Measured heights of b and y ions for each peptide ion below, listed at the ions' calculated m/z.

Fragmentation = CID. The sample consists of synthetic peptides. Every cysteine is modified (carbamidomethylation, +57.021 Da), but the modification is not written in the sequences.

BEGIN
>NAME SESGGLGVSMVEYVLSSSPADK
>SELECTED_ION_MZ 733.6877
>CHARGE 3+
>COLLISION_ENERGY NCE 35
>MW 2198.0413
mass/charge  abundance  Ion
991.991  1000  y20++
691.326  430  y7
834.911  370  y16++
804.410  300  y8
531.241  160  b6
687.331  150  b8
604.294  140  y6
713.350  130  y13++
756.866  110  y14++
948.475  110  y19++
430.230  100  y4
1296.578  100  b13
517.262  90  y5
903.478  80  y9
1133.514  80  b12
598.296  70  y11++
806.400  70  y15++
891.453  70  y17++
919.964  70  y18++
905.403  60  b10
1395.646  60  b14
533.774  50  y10++
647.830  50  y12++
217.082  40  b2
588.262  40  b7
1004.472  40  b11
1066.542  40  y10
262.140  30  y2
774.363  30  b9
304.114  20  b3
361.135  20  b4
418.157  20  b5
452.243  20  y9++
1056.512  20  y21++
1195.584  20  y11
302.650  10  y6++
346.167  10  y7++
402.709  10  y8++
END

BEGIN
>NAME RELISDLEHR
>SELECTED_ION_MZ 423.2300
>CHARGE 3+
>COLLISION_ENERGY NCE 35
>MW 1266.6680
mass/charge  abundance  Ion
399.235  1000  b3
512.319  862  b4
714.378  776  b6
378.685  575  y6++
414.235  383  b7++
277.656  351  y4++
335.169  330  y5++
756.363  309  y6
554.305  287  y4
599.351  287  b5
669.331  277  y5
312.178  170  y2
300.179  128  b5++
357.693  106  b6++
286.151  96  b2
175.119  64  y1
221.114  64  y3++
491.769  53  y8++
556.291  43  y9++
256.663  32  b4++
435.227  32  y7++
441.220  32  y3
547.285  32  b9++
478.756  11  b8++
END

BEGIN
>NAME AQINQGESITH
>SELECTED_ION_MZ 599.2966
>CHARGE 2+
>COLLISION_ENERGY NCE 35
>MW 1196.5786
mass/charge  abundance  Ion
885.406  1000  y8
998.490  860  y9
643.305  620  y6
200.103  450  b2
457.241  350  y4
555.289  310  b5
499.749  270  y9++
313.187  210  b3
741.353  160  b7
771.363  160  y7
563.778  140  y10++
257.124  100  y2
370.208  100  y3
427.230  100  b4
586.283  80  y5
941.469  60  b9
1042.516  50  b10
612.310  30  b6
443.207  20  y8++
828.385  20  b8
END

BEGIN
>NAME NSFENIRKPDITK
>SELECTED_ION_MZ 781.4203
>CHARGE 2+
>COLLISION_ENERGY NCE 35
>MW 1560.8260
mass/charge  abundance  Ion
1201.596  1000  b10
989.516  700  b8
573.324  550  y5
361.245  450  y3
861.421  370  b7
857.520  310  y7
1314.680  310  b11
708.367  300  b12++
680.883  250  y11++
601.302  240  b10++
701.419  230  y6
724.399  190  y12++
1084.647  180  y9
542.827  170  y9++
1213.690  170  y10
349.151  160  b3
705.320  150  b6
657.844  130  b11++
592.236  120  b5
248.160  100  y2
607.349  90  y10++
970.604  80  y8
543.788  60  b9++
476.271  50  y4
478.193  50  b4
1360.758  50  y11
1086.569  40  b9
1415.728  40  b12
495.262  20  b8++
431.214  10  b7++
485.806  10  y8++
END

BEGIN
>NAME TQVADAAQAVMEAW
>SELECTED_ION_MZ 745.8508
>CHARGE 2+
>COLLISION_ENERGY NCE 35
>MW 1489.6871
mass/charge  abundance  Ion
955.484  1000  b10
536.217  620  y4
1286.604  440  b13
635.286  340  y5
706.323  250  y6
856.416  250  b9
1086.525  230  b11
834.381  220  y7
1215.567  220  b12
785.379  210  b8
905.419  200  y8
657.320  180  b7
586.283  130  b6
276.134  100  y2
1091.483  80  y10
405.177  70  y3
515.246  70  b5
976.456  70  y9
1162.520  70  y11
329.182  50  b3
400.219  50  b4
230.114  20  b2
END

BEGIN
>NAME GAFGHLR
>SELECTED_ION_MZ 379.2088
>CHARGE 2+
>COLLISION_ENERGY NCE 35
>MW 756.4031
mass/charge  abundance  Ion
315.180  1000  y5++
482.283  400  y4
629.352  220  y5
175.119  210  y1
350.698  150  y6++
425.262  130  y3
288.203  80  y2
129.066  60  b2
241.645  50  y4++
333.156  50  b4
583.299  40  b6
276.134  30  b3
470.215  30  b5
END

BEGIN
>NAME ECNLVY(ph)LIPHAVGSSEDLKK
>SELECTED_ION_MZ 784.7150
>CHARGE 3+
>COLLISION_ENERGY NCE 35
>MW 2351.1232
mass/charge  abundance  Ion
868.935  1000  y15++
918.469  850  y16++
773.860  420  b13++
690.878  330  y13++
634.336  280  y12++
1032.032  210  y18++
747.420  200  y14++
975.011  190  y17++
1033.552  120  y10
863.447  100  y8
388.292  40  y3
585.809  40  y11++
1267.664  40  y12
517.208  30  b4
695.815  30  b11++
719.393  30  y6
745.349  30  b12++
972.390  30  b7
982.927  30  b17++
1085.474  30  b8
290.081  20  b2
404.123  20  b3
432.227  20  y8++
503.319  20  y4
616.276  20  b5
806.425  20  y7
860.892  20  b15++
962.515  20  y9
1039.469  20  b18++
1103.516  20  b19++
632.361  10  y5
859.306  10  b6
END

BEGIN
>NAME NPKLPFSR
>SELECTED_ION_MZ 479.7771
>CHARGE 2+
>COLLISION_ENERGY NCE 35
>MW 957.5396
mass/charge  abundance  Ion
506.272  1000  y4
374.229  689  y6++
619.356  578  y5
422.756  533  y7++
453.282  244  b4
747.451  133  y6
340.198  89  b3
212.103  22  b2
END

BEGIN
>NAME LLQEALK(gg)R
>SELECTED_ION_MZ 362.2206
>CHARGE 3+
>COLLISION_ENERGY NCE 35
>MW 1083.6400
mass/charge  abundance  Ion
486.285  1000  y7++
429.743  980  y6++
227.175  440  b2
417.257  290  y2
555.314  280  b5
175.119  160  y1
209.132  120  y2++
265.674  120  y3++
301.193  110  y4++
355.234  110  b3
530.341  100  y3
484.277  80  b4
601.378  30  y4
668.398  30  b6
730.421  20  y5
END

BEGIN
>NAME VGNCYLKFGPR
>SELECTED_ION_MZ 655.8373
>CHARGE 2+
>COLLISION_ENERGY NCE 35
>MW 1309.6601
mass/charge  abundance  Ion
359.224  1000  y6++
606.303  930  y10++
476.262  730  y4
577.792  700  y9++
604.357  540  y5
717.441  410  y6
272.172  390  y2
329.193  380  y3
880.504  380  y7
1039.503  340  b9
520.771  330  y8++
1040.535  320  y8
982.482  200  b8
835.413  100  b7
707.318  90  b6
431.171  80  b4
594.234  50  b5
271.140  40  b3
1154.578  40  y9
1136.556  20  b10
1211.599  20  y10
END

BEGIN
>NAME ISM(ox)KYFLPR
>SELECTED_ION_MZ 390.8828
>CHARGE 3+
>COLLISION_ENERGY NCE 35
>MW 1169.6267
mass/charge  abundance  Ion
529.279  1000  y8++
485.763  770  y7++
385.256  530  y3
272.172  280  y2
175.119  240  y1
532.324  160  y4
348.159  130  b3
450.238  90  b7++
201.123  70  b2
266.666  70  y4++
476.254  70  b4
136.589  60  y2++
320.162  60  b5++
498.765  60  b8++
412.245  50  y6++
695.388  50  y5
238.631  30  b4++
786.385  30  b6
639.317  20  b5
823.482  10  y6
END

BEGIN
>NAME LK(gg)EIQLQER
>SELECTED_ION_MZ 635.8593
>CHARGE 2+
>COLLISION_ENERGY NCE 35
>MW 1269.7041
mass/charge  abundance  Ion
915.489  1000  y7
579.317  480  y8++
786.447  420  y6
673.363  320  y5
485.272  290  b3
545.304  280  y4
432.220  210  y3
598.356  180  b4
356.229  170  b2
839.499  120  b6
726.414  110  b5
304.162  80  y2
967.557  70  b7
1096.600  50  b8
299.682  20  b4++
484.282  10  b7++
548.803  10  b8++
END

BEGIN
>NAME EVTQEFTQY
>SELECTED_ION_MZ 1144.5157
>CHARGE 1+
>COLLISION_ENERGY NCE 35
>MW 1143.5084
mass/charge  abundance  Ion
963.442  1000  b8
734.336  410  b6
835.383  360  b7
916.405  220  y7
587.267  210  b5
815.357  120  y6
687.298  90  y5
558.256  60  y4
458.225  50  b4
411.187  20  y3
END